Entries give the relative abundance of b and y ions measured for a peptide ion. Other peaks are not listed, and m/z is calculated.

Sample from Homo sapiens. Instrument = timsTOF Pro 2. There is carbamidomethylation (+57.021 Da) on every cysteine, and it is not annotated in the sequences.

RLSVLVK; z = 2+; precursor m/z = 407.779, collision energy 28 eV
246.181 | 35 "y2"; 357.224 | 35 "b3"; 359.265 | 31 "y3";
456.293 | 88 "b4"; 569.377 | 100 "b5"; 658.450 | 26 "y6";
668.445 | 16 "b6"

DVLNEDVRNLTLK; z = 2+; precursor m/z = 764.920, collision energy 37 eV
260.197 | 24 "y2"; 328.187 | 95 "b3"; 588.372 | 89 "y5";
744.473 | 70 "y6"; 843.541 | 67 "y7"; 958.568 | 61 "y8";
1055.512 | 100 "b9"; 1087.611 | 75 "y9"; 1168.596 | 69 "b10";
1201.654 | 20 "y10"; 1269.643 | 76 "b11"; 1314.738 | 62 "y11";
1382.727 | 73 "b12"

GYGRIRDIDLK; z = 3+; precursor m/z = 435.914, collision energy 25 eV
260.197 | 12 "y2"; 352.204 | 6 "b6 2+"; 375.224 | 8 "y3";
409.717 | 21 "b7 2+"; 434.215 | 8 "b4"; 436.764 | 8 "y7 2+";
466.259 | 9 "b8 2+"; 488.308 | 4 "y4"; 523.773 | 100 "b9 2+";
543.325 | 7 "y9 2+"; 547.299 | 3 "b5"; 580.315 | 4 "b10 2+";
703.400 | 4 "b6"; 818.427 | 7 "b7"

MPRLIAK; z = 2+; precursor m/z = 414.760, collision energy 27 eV
385.202 | 17 "b3"; 498.286 | 46 "b4"; 600.419 | 21 "y5";
611.370 | 46 "b5"; 682.407 | 32 "b6"; 697.472 | 100 "y6"